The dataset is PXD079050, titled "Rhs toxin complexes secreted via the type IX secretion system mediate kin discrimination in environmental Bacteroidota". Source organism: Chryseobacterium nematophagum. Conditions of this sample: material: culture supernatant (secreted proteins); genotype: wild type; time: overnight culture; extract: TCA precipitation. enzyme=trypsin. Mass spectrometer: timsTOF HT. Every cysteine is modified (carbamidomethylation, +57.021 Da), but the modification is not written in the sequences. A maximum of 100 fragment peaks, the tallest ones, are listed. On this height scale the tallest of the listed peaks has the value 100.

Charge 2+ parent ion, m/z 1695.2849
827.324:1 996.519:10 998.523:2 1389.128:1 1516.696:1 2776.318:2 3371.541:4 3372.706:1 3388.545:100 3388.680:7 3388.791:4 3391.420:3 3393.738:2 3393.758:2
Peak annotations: 996.52 y8, 827.32 b7-NH3, 3388.55 p
Top candidate: ETQNANWTN(+0.98)FYSNIQGFNYVPGYEYVLR picked at isotope +1
Assignment confidence: 0.25
Not ruled out: ETQ(+0.98)NANWTNFYSNIQGFNYVPGYEYVLR picked at isotope +1 (confidence 0.10)